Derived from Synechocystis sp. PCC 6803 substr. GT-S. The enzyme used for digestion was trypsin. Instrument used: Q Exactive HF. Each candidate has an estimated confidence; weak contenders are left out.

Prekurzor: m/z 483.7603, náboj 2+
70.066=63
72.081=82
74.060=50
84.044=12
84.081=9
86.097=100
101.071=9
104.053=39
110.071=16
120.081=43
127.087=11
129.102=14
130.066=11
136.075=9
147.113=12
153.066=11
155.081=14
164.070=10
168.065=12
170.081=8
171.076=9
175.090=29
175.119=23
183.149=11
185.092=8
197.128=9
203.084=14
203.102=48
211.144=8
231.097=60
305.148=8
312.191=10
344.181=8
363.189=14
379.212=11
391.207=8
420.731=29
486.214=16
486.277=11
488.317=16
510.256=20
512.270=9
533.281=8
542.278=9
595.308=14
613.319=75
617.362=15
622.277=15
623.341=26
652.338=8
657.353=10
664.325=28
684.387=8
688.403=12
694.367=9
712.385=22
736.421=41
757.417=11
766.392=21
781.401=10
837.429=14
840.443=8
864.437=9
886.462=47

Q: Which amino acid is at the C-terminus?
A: K (lysine).

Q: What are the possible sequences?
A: TEILFTDK
Probability: 99%

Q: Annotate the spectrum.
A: 74.060 (a1), 84.044 (imm. E-18), 84.081 (imm. K-17), 86.097 (imm. L/I), 120.081 (imm. F), 129.102 (y1-18), 147.113 (y1), 203.102 (a2), 231.097 (b2), 344.181 (b3), 363.189 (y3), 510.256 (y4), 623.341 (y5), 736.421 (y6)

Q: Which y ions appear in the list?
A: y1, y3, y4, y5 and y6.